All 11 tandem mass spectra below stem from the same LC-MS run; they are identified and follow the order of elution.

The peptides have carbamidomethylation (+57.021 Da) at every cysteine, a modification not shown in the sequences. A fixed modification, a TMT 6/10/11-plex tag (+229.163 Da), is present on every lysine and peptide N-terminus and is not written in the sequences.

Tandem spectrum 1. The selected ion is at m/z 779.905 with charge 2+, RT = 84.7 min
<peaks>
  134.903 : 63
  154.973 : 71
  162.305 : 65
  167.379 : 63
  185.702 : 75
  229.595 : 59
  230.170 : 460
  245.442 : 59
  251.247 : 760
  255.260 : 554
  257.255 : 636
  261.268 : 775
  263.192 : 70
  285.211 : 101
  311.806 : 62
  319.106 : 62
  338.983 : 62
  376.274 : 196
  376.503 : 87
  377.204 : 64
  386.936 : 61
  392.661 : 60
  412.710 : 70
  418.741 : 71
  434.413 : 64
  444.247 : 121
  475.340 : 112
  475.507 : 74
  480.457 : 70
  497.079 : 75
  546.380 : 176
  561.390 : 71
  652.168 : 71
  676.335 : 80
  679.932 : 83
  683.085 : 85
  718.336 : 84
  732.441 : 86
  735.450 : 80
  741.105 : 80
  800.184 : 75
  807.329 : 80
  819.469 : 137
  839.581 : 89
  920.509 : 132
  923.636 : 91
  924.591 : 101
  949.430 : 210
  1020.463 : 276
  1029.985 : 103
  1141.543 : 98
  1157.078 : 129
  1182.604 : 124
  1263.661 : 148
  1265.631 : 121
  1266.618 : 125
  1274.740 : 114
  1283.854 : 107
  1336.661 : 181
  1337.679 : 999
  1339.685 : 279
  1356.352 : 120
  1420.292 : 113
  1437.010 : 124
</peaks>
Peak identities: 376.274 is y1 +K | 475.340 is y2 +V | 546.380 is y3 +A | 732.441 is y5 +GE | 819.469 is y6 +S | 920.509 is y7 +T | 1182.604 is y9 +MM | 377.204 is b1 +M[Oxidation] | 444.247 is b2-CH4SO | 676.335 is b4-CH4SO | 949.430 is b7-CH4SO | 1020.463 is b8-CH4SO | 230.170 is cleaved tag
Sequence: M[Oxidation]MMTSGEAVK
Confidence: strong, 90%

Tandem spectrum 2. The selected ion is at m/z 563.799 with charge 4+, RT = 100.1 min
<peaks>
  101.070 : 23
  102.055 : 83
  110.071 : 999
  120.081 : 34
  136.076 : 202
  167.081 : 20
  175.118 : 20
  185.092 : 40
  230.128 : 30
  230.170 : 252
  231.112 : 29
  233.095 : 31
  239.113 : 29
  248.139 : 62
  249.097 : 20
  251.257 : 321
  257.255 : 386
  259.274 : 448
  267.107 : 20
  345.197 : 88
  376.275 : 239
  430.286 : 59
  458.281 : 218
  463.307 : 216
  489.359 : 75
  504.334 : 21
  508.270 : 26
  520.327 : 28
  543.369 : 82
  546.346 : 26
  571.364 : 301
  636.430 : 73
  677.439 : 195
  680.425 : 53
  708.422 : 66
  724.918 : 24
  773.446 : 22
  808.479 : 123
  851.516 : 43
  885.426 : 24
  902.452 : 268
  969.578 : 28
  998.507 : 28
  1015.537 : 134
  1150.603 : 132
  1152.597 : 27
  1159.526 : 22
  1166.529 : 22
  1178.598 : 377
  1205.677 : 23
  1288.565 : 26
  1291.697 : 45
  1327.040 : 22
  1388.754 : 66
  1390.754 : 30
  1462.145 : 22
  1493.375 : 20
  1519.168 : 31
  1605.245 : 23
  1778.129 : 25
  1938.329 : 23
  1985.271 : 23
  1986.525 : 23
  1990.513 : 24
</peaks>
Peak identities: 376.275 is y1 +K | 463.307 is y2 +S | 677.439 is y4 +IT | 808.479 is y5 +M | 902.452 is b6 | 1015.537 is b7 +L | 508.270 is b7 2+ | 1178.598 is b8 +Y | 546.346 is y3-H2O | 885.426 is b6-NH3 | 998.507 is b7-NH3 | 1150.603 is a8 | 239.113 is internal-HE-CO | 249.097 is internal-HE-H2O | 267.107 is internal-HE | 102.055 is imm. E | 110.071 is imm. H | 136.076 is imm. Y | 230.170 is cleaved tag
Sequence: TREGNDLYHEMITSK
Confidence: very strong, 99%

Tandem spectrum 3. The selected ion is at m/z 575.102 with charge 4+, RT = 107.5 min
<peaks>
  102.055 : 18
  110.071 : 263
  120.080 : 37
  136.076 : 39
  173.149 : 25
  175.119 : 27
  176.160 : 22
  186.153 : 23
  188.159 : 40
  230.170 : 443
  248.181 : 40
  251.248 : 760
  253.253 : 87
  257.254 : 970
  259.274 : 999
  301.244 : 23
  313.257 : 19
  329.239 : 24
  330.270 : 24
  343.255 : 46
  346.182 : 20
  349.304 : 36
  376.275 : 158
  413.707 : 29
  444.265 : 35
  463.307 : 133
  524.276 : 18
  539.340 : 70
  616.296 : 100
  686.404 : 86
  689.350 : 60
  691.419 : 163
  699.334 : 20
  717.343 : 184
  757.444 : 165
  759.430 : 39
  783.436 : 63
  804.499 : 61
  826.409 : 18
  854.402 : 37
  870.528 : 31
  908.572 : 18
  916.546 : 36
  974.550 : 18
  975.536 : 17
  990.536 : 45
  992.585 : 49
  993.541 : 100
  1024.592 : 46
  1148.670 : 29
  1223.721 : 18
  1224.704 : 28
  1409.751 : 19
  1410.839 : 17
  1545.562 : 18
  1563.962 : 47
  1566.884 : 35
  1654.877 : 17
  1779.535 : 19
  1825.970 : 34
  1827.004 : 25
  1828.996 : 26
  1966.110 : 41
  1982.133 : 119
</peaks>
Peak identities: 376.275 is y1 +K | 463.307 is y2 +S | 691.419 is y4 +DL | 804.499 is y5 +I | 1024.592 is y7 +GY | 329.239 is b1 +V | 444.265 is b2 +D | 916.546 is b4 +KD | 301.244 is a1 | 136.076 is imm. Y | 230.170 is cleaved tag
Sequence: VDKDKGYIDLSK
Confidence: strong, 90%

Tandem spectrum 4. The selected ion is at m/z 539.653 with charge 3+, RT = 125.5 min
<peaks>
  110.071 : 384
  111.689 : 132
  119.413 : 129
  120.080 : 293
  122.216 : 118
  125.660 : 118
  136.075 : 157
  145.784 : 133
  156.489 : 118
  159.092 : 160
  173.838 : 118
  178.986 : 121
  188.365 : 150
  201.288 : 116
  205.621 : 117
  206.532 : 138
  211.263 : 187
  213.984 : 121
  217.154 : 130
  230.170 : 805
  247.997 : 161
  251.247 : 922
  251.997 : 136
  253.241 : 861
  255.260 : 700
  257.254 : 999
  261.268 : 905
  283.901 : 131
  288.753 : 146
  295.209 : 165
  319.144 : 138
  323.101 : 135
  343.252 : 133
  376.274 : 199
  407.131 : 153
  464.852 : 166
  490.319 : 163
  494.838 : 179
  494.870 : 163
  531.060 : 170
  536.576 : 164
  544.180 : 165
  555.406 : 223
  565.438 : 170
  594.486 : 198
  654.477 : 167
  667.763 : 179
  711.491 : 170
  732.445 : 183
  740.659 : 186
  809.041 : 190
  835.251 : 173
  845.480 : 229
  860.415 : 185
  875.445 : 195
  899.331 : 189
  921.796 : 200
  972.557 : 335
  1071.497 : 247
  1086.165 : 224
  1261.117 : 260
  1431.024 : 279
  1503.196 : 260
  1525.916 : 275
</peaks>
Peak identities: 376.274 is y1 +K | 217.154 is y2 2+ +G | 343.252 is b1 +I | 555.406 is b3 +LV | 654.477 is b4 +V | 711.491 is b5 +G | 230.170 is cleaved tag
Sequence: ILVVGPCESGK
Confidence: strong, 90%

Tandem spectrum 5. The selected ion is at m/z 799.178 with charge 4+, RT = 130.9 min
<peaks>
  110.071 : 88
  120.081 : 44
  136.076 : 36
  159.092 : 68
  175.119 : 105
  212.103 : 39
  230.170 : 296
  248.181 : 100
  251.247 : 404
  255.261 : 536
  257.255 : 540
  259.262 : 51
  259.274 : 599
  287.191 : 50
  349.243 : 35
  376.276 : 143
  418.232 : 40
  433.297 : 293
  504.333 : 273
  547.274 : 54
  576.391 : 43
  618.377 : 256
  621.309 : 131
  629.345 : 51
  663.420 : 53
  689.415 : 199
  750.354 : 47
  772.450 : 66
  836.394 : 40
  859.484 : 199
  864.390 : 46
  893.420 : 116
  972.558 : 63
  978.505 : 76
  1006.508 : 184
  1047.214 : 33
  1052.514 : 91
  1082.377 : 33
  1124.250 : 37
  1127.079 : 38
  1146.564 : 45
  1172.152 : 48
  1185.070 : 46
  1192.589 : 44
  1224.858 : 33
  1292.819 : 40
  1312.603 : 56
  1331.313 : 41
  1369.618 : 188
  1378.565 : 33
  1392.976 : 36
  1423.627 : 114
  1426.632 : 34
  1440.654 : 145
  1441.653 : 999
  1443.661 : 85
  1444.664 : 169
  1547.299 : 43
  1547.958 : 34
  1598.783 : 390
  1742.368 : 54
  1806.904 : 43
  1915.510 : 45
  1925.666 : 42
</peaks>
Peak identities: 376.276 is y1 +K | 433.297 is y2 +G | 504.333 is y3 +A | 618.377 is y4 +N | 689.415 is y5 +A | 621.309 is b3 +FED | 750.354 is b4 +E | 864.390 is b5 +N | 772.450 is y6-CH4SO | 859.484 is y7-CH4SO | 349.243 is a1 | 836.394 is a5 | 110.071 is imm. H | 120.081 is imm. F | 230.170 is cleaved tag
Sequence: FEDENFKLNHTGPGILSM[Oxidation]ANAGK
Confidence: strong, 90%

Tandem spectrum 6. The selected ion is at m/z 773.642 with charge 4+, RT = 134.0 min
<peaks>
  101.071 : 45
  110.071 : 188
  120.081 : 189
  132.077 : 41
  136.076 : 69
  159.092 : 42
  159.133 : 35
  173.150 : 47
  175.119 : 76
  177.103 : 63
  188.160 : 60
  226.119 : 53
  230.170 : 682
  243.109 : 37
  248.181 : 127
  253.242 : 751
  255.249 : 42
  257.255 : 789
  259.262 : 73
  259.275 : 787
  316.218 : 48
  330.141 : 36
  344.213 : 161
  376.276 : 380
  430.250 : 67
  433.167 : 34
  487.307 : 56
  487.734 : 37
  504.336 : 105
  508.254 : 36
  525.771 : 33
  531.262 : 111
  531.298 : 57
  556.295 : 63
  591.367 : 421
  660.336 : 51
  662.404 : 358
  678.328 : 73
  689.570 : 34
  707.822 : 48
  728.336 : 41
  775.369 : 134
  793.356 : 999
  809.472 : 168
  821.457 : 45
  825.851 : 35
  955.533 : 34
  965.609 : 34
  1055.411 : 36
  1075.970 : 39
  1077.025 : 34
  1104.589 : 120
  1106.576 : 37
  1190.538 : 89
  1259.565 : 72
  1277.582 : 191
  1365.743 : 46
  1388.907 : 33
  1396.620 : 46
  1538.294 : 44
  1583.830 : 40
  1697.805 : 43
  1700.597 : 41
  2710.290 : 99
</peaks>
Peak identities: 376.276 is y1 +K | 504.336 is y2 +Q | 591.367 is y3 +S | 662.404 is y4 +A | 809.472 is y5 +F | 531.262 is b3 +ADD | 678.328 is b4 +F | 793.356 is b5 +D | 1277.582 is b10 | 707.822 is b11 2+ +H | 487.307 is y2-NH3 | 1259.565 is b10-H2O | 330.141 is internal-SNQ | 101.071 is imm. Q | 110.071 is imm. H | 120.081 is imm. F | 230.170 is cleaved tag
Sequence: ADDFDPQTASHIGLQAGSNQFASQK
Confidence: very strong, 99%

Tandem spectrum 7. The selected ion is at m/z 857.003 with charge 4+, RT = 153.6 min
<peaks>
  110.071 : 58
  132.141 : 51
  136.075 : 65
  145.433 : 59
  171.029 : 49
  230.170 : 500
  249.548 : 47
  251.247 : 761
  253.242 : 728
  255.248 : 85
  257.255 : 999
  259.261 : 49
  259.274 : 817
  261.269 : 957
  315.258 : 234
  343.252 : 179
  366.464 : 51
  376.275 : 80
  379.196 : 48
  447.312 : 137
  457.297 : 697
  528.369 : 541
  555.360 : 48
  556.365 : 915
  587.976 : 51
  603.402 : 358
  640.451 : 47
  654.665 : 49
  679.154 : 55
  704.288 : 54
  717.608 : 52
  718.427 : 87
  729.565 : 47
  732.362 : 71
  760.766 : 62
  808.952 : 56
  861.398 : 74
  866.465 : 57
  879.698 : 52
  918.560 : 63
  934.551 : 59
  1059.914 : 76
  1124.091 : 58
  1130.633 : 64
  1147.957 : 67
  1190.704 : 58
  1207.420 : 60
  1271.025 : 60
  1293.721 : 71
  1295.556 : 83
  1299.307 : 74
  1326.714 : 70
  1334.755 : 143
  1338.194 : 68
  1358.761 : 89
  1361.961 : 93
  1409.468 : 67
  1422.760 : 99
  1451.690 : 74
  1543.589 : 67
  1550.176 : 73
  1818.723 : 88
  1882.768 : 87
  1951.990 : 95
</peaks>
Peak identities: 376.275 is y1 +K | 447.312 is y2 +A | 603.402 is y4 +GV | 718.427 is y5 +D | 1190.704 is y7 +DK | 1334.755 is y9 +SG | 343.252 is b1 +I | 457.297 is b2 +N | 556.365 is b3 +V | 934.551 is b7 | 315.258 is a1 | 528.369 is a3 | 379.196 is internal-PPPS | 230.170 is cleaved tag
Sequence: INVPPPSVMKDEIVISGDKDGVAK
Confidence: strong, 90%

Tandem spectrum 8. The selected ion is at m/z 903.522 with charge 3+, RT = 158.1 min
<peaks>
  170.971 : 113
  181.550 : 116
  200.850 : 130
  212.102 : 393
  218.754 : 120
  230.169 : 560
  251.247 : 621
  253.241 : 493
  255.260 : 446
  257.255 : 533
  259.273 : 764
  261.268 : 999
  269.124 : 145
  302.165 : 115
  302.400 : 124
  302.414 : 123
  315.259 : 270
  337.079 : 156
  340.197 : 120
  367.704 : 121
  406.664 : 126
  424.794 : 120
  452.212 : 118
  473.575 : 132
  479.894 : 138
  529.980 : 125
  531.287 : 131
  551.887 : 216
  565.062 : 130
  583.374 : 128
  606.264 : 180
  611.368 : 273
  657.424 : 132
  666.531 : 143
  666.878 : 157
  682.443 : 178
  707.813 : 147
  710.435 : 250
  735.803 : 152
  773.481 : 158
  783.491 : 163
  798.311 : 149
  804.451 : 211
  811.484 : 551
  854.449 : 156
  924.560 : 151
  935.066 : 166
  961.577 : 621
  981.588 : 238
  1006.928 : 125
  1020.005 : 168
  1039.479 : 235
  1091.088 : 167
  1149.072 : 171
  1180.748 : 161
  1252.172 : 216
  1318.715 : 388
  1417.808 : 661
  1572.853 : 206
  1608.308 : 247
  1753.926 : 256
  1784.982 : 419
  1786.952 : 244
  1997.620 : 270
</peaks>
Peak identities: 961.577 is y6 | 1417.808 is y10 | 1784.982 is y14 | 611.368 is b4 | 710.435 is b5 +V | 811.484 is b6 +T | 924.560 is b7 +I | 981.588 is b8 +G | 315.259 is a1 | 583.374 is a4 | 682.443 is a5 | 783.491 is a6 | 269.124 is internal-GPN | 230.169 is cleaved tag
Sequence: IGPNVTIGPNVVIEDGVCIKR
Confidence: strong, 90%

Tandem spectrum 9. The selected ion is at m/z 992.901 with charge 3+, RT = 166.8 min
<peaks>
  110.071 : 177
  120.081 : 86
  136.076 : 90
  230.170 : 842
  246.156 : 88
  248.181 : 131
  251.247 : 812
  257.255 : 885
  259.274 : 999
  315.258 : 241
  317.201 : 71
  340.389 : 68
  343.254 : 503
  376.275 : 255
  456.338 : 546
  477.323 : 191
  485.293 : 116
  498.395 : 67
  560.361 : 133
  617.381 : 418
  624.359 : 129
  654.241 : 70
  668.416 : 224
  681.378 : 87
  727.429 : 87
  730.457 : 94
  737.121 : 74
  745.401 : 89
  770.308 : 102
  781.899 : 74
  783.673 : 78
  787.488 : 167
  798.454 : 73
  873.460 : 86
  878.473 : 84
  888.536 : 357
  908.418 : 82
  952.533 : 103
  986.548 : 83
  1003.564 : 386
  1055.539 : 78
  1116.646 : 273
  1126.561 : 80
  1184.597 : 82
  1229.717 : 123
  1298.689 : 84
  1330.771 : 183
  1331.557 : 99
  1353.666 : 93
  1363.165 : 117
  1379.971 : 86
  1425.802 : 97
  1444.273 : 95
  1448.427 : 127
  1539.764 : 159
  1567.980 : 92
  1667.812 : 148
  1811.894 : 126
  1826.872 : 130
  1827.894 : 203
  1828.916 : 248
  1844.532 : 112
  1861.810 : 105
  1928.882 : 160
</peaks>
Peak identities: 376.275 is y1 +K | 477.323 is y2 +T | 624.359 is y3 +M[Oxidation] | 681.378 is y4 +G | 952.533 is y7 +TGI | 343.254 is b1 +I | 456.338 is b2 +I | 668.416 is b4 +PD | 560.361 is y3-CH4SO | 617.381 is y4-CH4SO | 787.488 is y6-CH4SO | 888.536 is y7-CH4SO | 1003.564 is y8-CH4SO | 1116.646 is y9-CH4SO | 1330.771 is y11-CH4SO | 315.258 is a1 | 230.170 is cleaved tag
Sequence: IIPDKDNNTLTIIDTGIGM[Oxidation]TK
Confidence: strong, 90%

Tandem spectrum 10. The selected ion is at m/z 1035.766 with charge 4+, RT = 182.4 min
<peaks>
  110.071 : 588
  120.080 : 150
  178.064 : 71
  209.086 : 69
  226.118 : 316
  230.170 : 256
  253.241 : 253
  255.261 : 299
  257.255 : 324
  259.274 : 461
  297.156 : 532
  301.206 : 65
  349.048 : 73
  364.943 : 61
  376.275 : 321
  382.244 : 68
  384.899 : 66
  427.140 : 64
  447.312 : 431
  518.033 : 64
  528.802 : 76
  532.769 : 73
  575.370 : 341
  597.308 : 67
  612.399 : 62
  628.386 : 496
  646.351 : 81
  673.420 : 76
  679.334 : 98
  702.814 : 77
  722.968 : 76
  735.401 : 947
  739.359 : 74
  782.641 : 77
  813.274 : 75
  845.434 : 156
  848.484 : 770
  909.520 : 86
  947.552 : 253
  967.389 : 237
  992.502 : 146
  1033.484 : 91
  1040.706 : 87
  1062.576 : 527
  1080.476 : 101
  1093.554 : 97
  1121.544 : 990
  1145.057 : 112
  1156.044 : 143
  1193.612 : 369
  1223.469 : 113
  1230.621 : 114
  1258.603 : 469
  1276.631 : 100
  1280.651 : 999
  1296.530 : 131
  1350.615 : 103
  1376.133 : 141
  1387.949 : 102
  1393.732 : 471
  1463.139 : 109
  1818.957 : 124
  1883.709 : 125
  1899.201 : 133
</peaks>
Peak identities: 376.275 is y1 +K | 447.312 is y2 +A | 575.370 is y3 +Q | 735.401 is y4 +C | 848.484 is y5 +L | 947.552 is y6 +V | 1062.576 is y7 +D | 1193.612 is y8 +M | 597.308 is y8 2+ | 1280.651 is y9 +S | 1393.732 is y10 +L | 301.206 is b1 +A | 628.386 is b4 +IVD | 845.434 is b6 +CG | 992.502 is b7 +F | 1121.544 is b8 +E | 1258.603 is b9 +H | 1276.631 is y20-NH3 2+ | 1093.554 is a8 | 226.118 is internal-PQ | 297.156 is internal-PQA | 427.140 is internal-HEC | 110.071 is imm. H | 120.080 is imm. F | 230.170 is cleaved tag
Sequence: AIVDCGFEHPSEVQHECIPQAILSMDVLCQAK
Confidence: very strong, 99%

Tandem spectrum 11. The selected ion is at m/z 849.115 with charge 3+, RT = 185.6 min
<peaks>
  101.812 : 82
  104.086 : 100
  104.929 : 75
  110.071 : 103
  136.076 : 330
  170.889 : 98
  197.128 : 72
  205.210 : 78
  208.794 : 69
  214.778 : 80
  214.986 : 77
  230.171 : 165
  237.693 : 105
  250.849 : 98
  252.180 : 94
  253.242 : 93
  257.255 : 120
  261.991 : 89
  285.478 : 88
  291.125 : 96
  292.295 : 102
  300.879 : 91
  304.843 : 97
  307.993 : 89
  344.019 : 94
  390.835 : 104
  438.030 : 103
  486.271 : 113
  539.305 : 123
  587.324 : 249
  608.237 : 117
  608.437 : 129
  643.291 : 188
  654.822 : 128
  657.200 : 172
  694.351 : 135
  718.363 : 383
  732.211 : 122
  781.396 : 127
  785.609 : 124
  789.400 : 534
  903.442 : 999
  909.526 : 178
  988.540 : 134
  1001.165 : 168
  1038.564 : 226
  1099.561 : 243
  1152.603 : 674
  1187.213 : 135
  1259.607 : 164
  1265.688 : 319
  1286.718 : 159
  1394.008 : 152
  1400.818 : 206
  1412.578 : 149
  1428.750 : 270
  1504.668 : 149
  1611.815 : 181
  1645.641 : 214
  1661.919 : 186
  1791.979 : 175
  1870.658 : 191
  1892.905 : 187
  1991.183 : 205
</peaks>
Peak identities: 539.305 is y4 | 909.526 is y8 | 1038.564 is y9 +E | 1152.603 is y10 +N | 1265.688 is y11 +L | 1428.750 is y12 +Y | 587.324 is b3 +IED | 718.363 is b4 +M | 789.400 is b5 +A | 903.442 is b6 +N | 1099.561 is b8-H2O | 110.071 is imm. H | 136.076 is imm. Y | 230.171 is cleaved tag
Sequence: IEDMANLTYLNEASVLHNLR
Confidence: very strong, 99%

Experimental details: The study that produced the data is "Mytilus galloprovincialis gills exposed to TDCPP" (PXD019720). Taxon: Mytilus galloprovincialis. The peptides come from proteins digested with trypsin. The instrument used was LTQ Orbitrap Elite.